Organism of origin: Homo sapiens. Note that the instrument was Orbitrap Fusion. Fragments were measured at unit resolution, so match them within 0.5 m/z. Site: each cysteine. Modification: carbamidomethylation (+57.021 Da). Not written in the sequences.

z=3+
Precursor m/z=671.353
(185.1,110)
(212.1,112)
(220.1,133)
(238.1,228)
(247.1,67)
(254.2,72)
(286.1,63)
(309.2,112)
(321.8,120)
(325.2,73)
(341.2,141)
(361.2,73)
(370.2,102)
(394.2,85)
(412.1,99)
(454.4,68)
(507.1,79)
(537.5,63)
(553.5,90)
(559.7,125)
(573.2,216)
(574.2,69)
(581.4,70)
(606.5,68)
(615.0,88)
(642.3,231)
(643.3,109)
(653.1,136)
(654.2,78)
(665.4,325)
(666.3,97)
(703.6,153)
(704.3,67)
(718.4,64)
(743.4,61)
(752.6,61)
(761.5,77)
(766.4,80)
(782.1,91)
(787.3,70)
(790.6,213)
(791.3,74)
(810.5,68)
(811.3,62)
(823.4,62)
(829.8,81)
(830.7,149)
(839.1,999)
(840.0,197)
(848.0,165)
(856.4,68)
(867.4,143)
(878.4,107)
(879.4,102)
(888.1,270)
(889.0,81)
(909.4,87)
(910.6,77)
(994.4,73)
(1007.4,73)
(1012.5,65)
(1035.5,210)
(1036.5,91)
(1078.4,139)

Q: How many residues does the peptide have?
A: Residue count: 18.

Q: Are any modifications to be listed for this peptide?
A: Yes. On the peptide: a heavy SILAC label on K2, a heavy SILAC label on R5, phosphorylation on S8 and a heavy SILAC label on K18.

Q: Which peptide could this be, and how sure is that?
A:
  TK[Label:13C(6)15N(2)]PPR[Label:13C(6)15N(4)]PDS[Phospho]PATTPNISVK[Label:13C(6)15N(2)] (prob. 0.98)

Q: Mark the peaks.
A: b_2-18 220.1 | b_2 238.1 | y_2 254.2 | y_3 341.2 | y_4 454.4 | b_10^2 573.2 | b_5-17 581.4 | y_6 665.4 | y_6 M+1 666.3 | y_7 766.4 | b_15-98^2 787.3 | y_15-98^2 or y_14^2 790.6 | b_7 810.5 | y_16-98^2 or y_15^2 839.1 | y_8 867.4 | y_16^2 888.1 | y_10 1035.5 | y_10 M+1 1036.5

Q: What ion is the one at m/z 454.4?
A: The annotation at m/z 454.4 is y_4, which stands for the last 4 residues (ISVK), charge 1+.

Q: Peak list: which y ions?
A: y2, y3, y4, y6, y7, y8, y10 and y16.

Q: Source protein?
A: ETS-related transcription factor Elf-1 (ELF1, P32519), residues 180 to 197.

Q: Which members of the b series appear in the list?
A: b2, b7 and b10.